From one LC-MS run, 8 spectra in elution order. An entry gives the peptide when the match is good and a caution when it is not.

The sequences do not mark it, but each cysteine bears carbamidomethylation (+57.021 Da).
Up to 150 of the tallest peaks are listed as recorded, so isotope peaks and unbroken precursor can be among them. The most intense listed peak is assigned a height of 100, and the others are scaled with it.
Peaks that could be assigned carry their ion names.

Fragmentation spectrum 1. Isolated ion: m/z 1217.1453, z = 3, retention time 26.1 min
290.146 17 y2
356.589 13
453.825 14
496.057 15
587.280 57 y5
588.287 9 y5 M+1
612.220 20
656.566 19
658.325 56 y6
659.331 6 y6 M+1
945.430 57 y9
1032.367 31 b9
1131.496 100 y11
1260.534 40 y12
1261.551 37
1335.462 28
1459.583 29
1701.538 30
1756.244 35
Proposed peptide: NRDGDDDEDGDEQEEGNATQAQEGEGTEAPAEDR [uncertain]

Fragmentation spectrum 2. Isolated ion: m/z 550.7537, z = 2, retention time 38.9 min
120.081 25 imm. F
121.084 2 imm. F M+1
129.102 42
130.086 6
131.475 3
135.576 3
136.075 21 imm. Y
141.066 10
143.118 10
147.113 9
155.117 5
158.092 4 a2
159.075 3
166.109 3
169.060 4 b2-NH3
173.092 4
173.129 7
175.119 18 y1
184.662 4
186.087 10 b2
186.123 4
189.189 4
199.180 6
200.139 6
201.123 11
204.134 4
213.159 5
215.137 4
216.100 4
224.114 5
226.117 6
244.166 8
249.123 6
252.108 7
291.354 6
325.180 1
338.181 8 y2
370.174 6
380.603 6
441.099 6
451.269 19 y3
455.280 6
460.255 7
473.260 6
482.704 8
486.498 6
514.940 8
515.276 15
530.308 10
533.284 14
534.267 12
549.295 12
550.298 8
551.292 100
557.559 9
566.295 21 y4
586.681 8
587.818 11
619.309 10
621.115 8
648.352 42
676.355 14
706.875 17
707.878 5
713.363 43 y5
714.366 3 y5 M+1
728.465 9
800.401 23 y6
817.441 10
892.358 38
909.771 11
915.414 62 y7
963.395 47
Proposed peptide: ANDSFDIYR [secure]

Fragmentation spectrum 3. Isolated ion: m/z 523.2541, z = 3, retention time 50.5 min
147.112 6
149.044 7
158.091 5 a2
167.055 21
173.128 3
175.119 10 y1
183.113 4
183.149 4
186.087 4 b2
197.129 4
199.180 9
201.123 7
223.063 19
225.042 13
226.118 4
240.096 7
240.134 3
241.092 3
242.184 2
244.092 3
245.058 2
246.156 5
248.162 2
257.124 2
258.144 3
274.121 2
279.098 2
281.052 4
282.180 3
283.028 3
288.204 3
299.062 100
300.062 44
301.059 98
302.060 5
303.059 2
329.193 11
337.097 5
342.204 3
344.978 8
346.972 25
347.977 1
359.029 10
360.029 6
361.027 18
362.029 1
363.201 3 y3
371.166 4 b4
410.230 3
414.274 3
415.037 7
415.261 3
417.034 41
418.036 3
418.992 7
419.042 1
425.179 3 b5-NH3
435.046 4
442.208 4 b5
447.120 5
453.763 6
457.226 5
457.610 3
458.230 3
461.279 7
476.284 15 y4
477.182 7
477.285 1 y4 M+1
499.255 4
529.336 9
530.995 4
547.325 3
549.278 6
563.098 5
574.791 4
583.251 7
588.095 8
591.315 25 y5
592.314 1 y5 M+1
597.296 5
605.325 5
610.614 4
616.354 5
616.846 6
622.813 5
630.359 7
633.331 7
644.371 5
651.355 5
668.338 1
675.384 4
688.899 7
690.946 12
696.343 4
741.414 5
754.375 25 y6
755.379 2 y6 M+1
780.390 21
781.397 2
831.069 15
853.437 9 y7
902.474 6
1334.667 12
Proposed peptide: NANAALCVYDITSR [probable]

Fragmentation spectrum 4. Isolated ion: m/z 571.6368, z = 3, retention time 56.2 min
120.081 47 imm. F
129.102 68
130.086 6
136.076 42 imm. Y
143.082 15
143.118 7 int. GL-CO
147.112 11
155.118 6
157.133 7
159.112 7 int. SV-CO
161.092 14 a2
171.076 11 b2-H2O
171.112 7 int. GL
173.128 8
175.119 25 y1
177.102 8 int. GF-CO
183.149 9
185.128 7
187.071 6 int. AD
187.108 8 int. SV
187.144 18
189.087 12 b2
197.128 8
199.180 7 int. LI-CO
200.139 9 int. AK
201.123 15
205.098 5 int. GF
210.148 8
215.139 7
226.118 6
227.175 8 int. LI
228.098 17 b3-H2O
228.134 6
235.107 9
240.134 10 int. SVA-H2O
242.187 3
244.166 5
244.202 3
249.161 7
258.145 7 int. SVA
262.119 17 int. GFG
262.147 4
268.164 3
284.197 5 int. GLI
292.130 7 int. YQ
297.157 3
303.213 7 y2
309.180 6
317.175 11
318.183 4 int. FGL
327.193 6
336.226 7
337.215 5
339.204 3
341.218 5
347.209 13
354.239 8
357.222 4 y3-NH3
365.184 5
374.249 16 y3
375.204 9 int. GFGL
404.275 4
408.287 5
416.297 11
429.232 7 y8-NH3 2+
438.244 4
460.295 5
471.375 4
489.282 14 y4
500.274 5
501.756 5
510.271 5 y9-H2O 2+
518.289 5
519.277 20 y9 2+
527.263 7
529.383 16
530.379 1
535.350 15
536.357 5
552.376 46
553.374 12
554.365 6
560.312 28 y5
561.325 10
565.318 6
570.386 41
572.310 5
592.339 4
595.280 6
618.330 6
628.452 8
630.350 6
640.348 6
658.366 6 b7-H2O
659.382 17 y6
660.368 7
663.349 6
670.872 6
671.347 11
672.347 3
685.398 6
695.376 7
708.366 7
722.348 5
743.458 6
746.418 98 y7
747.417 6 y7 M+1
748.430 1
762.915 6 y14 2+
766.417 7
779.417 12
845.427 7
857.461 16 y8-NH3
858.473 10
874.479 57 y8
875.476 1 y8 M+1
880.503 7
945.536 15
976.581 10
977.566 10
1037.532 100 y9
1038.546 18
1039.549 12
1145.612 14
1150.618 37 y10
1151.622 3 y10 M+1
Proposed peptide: STGFGLIYQSVADAKR [secure]

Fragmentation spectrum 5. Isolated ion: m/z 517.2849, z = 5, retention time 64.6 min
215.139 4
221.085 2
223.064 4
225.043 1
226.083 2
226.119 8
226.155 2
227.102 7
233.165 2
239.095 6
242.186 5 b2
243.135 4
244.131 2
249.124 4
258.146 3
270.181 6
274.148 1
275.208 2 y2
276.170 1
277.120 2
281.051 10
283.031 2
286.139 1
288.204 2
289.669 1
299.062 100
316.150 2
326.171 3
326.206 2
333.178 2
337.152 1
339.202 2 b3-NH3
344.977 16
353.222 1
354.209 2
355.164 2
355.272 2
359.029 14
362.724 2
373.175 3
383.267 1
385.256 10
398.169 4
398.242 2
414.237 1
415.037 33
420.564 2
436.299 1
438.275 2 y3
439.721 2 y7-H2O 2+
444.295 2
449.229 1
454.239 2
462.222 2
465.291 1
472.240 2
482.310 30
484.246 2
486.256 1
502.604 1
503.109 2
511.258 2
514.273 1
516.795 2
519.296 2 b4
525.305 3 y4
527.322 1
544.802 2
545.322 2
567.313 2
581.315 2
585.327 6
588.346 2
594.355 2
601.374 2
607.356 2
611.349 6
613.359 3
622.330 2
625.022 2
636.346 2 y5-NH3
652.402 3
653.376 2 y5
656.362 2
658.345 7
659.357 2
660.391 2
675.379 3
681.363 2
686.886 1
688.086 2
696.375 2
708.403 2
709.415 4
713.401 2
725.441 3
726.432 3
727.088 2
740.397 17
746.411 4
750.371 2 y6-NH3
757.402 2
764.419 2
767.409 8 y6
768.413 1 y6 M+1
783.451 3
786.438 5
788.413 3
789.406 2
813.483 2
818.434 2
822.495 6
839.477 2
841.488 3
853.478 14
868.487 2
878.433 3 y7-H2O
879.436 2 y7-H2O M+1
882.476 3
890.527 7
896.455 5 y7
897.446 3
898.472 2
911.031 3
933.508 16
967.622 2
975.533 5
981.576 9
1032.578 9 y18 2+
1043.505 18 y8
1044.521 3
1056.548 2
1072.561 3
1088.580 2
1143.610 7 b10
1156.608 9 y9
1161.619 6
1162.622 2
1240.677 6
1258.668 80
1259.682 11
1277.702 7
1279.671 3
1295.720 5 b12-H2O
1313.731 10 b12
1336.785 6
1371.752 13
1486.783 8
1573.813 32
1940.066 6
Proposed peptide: LKNYSTIVHSIGILFENQSYKK [probable]

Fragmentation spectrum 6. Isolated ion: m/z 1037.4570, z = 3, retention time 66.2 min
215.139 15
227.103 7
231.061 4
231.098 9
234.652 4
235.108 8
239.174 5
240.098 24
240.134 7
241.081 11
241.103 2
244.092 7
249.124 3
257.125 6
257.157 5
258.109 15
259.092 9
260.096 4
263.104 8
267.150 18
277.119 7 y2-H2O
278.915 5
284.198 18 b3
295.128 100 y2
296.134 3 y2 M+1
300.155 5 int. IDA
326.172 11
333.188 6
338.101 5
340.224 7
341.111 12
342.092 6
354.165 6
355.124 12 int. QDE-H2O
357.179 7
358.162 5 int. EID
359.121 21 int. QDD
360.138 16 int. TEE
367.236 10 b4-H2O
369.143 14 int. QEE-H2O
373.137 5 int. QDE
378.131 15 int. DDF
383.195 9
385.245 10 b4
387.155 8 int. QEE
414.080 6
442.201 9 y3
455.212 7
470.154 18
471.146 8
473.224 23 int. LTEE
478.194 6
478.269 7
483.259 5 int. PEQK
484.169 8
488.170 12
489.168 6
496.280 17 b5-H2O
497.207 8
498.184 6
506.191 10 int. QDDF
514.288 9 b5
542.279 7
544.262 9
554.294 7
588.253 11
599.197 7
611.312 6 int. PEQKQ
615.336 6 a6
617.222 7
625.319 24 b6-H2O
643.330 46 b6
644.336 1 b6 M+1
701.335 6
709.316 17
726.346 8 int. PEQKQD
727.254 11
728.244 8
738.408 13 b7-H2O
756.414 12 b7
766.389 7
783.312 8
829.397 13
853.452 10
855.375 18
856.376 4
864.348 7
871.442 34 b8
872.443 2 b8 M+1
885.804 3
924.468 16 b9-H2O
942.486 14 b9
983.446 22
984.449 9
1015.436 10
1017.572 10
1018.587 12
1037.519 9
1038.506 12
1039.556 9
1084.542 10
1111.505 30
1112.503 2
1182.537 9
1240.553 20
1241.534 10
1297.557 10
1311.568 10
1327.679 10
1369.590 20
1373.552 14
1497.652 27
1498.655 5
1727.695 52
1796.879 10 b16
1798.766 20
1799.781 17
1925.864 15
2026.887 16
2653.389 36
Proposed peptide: AVLTEEIDAPEQKQDEQQEEQDDFFE [probable]

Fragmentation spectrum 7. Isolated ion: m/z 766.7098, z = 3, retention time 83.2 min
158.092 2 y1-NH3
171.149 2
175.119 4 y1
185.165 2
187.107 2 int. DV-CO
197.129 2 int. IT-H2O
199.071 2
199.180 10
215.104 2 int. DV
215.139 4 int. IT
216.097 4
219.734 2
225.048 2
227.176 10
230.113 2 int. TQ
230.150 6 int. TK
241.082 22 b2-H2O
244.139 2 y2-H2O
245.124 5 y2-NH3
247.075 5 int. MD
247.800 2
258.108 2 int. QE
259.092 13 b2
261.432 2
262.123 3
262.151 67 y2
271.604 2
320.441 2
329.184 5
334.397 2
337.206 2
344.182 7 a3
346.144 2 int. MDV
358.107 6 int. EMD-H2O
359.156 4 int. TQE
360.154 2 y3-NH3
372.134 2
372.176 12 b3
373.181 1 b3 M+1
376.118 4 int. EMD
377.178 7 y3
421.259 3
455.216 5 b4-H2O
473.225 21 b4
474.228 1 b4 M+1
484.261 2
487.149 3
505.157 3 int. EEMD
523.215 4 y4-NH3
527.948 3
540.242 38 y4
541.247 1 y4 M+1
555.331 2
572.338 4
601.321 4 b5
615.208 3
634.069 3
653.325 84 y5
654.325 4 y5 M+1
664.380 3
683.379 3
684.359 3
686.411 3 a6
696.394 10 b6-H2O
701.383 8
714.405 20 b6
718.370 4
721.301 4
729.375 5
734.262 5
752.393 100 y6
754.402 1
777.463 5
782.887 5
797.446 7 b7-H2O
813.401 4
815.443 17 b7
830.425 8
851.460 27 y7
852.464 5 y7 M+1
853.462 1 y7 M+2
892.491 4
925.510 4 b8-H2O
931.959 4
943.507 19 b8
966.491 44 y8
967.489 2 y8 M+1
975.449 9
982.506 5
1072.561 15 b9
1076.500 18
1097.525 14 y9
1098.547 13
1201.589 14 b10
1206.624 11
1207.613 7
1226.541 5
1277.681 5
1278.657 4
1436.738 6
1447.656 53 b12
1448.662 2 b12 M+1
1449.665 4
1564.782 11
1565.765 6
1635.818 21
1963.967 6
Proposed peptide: [Acetyl]-SEITKLTQEEMDVVIYDSR [secure]

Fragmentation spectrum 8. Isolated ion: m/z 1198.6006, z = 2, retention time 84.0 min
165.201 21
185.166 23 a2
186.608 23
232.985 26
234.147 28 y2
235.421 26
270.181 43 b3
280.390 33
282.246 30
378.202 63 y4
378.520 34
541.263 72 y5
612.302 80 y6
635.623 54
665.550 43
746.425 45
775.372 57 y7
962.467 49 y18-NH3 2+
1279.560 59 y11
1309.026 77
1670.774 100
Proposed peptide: VIGVSSIAAFTAFNGWYAYGSSK [probable]

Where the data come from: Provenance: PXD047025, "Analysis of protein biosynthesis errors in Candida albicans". The specimen is from Candida albicans. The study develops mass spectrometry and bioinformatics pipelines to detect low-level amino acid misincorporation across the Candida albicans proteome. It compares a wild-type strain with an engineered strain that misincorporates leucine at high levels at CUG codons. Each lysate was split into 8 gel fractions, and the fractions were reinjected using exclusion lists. Recorded for this sample: strain: T0; genotype: wild type; material: cells; medium: YPD; time: exponential phase (OD 1.0-1.5). Cleavage enzyme: trypsin. Mass spectrometer used: Q Exactive.